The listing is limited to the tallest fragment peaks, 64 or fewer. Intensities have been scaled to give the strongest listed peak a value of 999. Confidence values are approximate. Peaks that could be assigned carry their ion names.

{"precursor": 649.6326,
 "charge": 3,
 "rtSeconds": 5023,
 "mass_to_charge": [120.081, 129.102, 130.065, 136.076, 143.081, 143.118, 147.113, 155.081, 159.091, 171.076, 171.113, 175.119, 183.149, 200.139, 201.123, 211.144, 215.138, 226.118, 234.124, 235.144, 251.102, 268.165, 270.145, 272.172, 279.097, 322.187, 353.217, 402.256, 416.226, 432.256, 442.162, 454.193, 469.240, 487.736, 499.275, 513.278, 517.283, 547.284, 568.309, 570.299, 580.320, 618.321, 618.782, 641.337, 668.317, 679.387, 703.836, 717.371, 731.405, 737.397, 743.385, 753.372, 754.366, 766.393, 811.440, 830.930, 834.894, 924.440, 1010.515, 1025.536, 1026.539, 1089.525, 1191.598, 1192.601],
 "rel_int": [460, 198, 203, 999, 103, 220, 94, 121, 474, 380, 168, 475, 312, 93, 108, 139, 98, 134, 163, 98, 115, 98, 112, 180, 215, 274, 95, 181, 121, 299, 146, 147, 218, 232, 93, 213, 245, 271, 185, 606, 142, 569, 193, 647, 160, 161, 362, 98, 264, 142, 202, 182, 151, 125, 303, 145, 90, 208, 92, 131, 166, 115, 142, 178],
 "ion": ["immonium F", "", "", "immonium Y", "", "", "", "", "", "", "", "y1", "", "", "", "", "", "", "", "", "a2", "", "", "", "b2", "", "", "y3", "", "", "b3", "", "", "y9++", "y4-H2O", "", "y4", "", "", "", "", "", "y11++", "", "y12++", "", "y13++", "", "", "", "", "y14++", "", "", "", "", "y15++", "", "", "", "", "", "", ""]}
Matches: {"YDYVAVFN[Deamidated]GGEVN[Deamidated]DARR": "95%"}
Modified residues: deamidation on N8 and deamidation on N13
Elemental formula: C85H123N23O30
Calculated mass: 1945.8806 Da
Precursor mass error: -2.4 ppm
Share of listed intensity explained: 30%
Bond coverage: 9 of 16
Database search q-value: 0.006
Organism: Homo sapiens
Measured neutral mass: 1945.876 Da
Order not fixed by the main ion series: Y1-D2, F7-N8, G9-N13, A15-R16

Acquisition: Sample from Homo sapiens. Experimental condition: material: annulus fibrosus; treatment: ex vivo explant culture with heavy arginine and lysine in hypoxia (1% oxygen); time: 7 days; medium: arginine- and lysine-free alpha-MEM with 10% dialysed FBS, Arg6 and Lys4. Digestion enzyme: trypsin. Setup: Orbitrap Fusion Lumos, HCD.